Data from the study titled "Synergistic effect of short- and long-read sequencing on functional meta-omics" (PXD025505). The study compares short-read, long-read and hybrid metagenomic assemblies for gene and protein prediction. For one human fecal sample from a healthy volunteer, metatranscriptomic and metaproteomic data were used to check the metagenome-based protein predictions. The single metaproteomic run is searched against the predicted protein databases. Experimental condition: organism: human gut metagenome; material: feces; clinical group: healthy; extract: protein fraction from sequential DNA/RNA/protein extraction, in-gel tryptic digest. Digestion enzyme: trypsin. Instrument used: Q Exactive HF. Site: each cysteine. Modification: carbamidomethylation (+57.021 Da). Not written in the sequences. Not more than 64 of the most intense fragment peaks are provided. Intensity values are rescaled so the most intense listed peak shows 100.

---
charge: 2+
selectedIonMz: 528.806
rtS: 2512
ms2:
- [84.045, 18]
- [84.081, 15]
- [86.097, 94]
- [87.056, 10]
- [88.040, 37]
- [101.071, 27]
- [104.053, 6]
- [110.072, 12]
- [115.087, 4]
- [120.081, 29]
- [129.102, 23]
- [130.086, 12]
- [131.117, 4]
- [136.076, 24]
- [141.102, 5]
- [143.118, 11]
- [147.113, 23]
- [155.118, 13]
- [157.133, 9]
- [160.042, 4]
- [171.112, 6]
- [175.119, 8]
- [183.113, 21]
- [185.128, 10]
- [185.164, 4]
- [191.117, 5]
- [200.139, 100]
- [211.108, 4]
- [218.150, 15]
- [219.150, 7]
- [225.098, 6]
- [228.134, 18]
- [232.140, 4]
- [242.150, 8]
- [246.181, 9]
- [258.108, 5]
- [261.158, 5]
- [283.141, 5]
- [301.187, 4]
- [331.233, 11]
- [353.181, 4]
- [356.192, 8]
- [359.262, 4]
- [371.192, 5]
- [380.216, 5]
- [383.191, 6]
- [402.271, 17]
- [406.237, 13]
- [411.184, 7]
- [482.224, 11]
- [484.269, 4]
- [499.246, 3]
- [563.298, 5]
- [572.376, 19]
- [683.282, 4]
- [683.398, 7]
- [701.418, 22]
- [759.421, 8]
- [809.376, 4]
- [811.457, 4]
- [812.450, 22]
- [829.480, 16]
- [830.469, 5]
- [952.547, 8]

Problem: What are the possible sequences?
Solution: NLQEGIALAK - 99%

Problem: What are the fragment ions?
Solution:
m/z 84.045: immonium E-H2O
m/z 84.081: immonium K-NH3
m/z 86.097: immonium L/I
m/z 87.056: a1+
m/z 101.071: immonium Q
m/z 129.102: y1-H2O+
m/z 130.086: y1-NH3+
m/z 143.118: GI-CO internal
m/z 147.113: y1+
m/z 157.133: IA-CO internal
m/z 171.112: GI internal
m/z 185.128: IA internal
m/z 200.139: a2+
m/z 211.108: b2-NH3+
m/z 218.150: y2+
m/z 228.134: b2+
m/z 242.150: LQ internal
m/z 258.108: QE internal
m/z 331.233: y3+
m/z 353.181: LQE-H2O internal
m/z 356.192: b3+
m/z 371.192: LQE internal
m/z 402.271: y4+
m/z 406.237: y8-H2O++
m/z 572.376: y6+
m/z 701.418: y7+
m/z 812.450: y8-NH3+
m/z 829.480: y8+

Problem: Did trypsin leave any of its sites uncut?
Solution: Count: 0.